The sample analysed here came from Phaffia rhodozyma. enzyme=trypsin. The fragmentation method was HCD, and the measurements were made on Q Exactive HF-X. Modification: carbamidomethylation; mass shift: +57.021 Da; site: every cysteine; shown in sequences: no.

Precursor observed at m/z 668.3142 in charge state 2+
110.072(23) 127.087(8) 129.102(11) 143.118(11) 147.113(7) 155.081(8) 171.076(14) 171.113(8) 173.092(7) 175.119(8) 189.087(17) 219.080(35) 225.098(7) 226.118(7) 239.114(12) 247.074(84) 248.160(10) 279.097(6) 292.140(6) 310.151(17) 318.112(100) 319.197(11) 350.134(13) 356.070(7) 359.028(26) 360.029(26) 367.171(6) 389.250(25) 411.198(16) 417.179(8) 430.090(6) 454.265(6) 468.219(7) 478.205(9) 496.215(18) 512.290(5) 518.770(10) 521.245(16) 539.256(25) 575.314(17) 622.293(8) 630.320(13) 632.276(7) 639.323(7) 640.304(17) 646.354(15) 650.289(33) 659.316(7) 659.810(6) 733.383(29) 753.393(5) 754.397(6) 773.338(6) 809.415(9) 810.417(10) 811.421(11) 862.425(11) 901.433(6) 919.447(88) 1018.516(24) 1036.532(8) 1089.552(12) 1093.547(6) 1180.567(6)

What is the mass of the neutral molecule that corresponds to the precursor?
1334.614 Da; that is (m/z − 1.00728) times 2.

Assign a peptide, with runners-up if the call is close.
DMAVGESAGEK(gg)K
Est. probability: 99%
Alternatives: none found

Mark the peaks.
129.10 [y1-H2O], 143.12 [int AV-CO], 147.11 [y1], 171.11 [int AV], 219.08 [a2], 247.07 [b2], 318.11 [b3], 389.25 [y2], 417.18 [b4], 575.31 [y4], 646.35 [y5], 733.38 [y6], 862.43 [y7], 901.43 [y8-H2O], 919.45 [y8], 1018.52 [y9], 1089.55 [y10]

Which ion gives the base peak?
You are looking at b3 at m/z 318.112, which corresponds to the first 3 residues (DMA), charge 1+.

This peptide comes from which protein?
Astaxanthin synthase (crtS, Q3HR17), residues 171 to 182; the same sequence is also encoded elsewhere (other genes: 3).